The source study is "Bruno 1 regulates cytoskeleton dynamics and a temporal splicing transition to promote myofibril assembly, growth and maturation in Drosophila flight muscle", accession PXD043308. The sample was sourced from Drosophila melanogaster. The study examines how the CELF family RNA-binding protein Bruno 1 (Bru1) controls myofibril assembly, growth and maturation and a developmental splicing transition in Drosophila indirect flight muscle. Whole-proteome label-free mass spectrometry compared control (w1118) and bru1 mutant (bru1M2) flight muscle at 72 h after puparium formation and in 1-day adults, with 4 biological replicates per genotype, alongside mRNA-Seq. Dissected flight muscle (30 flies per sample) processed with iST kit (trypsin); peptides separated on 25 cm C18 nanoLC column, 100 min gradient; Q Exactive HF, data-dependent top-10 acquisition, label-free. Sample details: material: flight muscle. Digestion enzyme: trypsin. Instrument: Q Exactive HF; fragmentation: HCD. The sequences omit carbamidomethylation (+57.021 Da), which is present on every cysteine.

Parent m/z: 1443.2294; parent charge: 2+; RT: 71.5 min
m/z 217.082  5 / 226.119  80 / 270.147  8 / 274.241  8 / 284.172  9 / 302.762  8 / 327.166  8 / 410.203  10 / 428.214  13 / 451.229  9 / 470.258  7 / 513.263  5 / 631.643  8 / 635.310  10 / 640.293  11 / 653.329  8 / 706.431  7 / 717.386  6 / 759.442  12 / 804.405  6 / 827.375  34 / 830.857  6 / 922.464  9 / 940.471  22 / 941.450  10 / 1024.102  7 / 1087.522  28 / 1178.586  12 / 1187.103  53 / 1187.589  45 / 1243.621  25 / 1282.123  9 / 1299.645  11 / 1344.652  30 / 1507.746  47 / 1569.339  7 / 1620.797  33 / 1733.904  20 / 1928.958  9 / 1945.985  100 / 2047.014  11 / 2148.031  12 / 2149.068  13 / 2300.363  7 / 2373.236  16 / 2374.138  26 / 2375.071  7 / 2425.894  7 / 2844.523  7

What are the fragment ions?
{"284.172": "y_2 +HK", "470.258": "y_3 +W", "827.375": "y_6 +NNE", "1087.522": "y_8 +FI", "1243.621": "y_10 +GV", "1344.652": "y_11 +T", "1507.746": "y_12 +Y", "1620.797": "y_13 +L", "1733.904": "y_14 +I", "2047.014": "y_17 +TPD", "1187.103": "y_20^2 +PQT", "1299.645": "y_22^2 +PQ", "513.263": "b_5", "940.471": "b_9", "1945.985": "b_18", "1178.586": "y_20-NH3^2", "270.147": "b_3-H2O", "922.464": "b_9-H2O", "1928.958": "b_18-NH3", "226.119": "internal-PQ", "327.166": "internal-PQT", "428.214": "internal-PQTT", "451.229": "internal-PQPQ", "640.293": "internal-PQTTPD"}

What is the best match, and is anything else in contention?
SSLPQPQTTPDILYTGVFINNEWHK, confident

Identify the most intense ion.
m/z 1945.985 corresponds to b_18, i.e. the first 18 residues (SSLPQPQTTPDILYTGVF), charge 1+.